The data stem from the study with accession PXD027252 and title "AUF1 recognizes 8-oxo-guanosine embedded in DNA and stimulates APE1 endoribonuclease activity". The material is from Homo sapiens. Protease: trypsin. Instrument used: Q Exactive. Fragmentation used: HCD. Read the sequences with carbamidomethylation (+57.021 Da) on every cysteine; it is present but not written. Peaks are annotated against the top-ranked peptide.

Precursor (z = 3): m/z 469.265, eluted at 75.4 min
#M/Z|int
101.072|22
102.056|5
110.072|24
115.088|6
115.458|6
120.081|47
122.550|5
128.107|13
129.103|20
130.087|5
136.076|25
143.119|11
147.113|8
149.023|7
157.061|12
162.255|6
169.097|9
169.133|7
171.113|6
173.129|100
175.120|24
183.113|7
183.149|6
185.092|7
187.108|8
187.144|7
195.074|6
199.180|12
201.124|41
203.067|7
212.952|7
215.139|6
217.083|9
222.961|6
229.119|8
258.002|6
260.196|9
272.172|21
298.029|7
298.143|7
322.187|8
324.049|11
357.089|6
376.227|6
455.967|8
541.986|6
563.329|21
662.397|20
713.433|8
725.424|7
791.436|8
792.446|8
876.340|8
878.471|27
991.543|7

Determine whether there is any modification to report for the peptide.
Nope.

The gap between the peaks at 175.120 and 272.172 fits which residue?
The spacing of 97.052 matches proline (P), whose residue mass is 97.053.

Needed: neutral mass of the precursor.
M = (m/z − 1.00728) × 3 = 1404.773 Da.

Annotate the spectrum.
175.120 -> y1 +R, 272.172 -> y2 +P, 563.329 -> y4 +YK, 662.397 -> y5 +V, 791.436 -> y6 +E, 878.471 -> y7 +S, 991.543 -> y8 +L, 201.124 -> b2 +TV, 183.113 -> b2-H2O, 173.129 -> a2, 217.083 -> int. SE, 229.119 -> int. DL, 102.056 -> imm E, 136.076 -> imm Y

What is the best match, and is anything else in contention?
TVVDLSEVYKPR
Certainty: firm

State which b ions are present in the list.
b2.

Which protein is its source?
Coiled-coil domain-containing protein 93 (CCDC93, Q567U6), residues 168 to 179.

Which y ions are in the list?
y1, y2, y4, y5, y6, y7 and y8.

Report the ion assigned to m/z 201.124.
m/z 201.124 is b2: the first 2 residues (TV), charge 1+.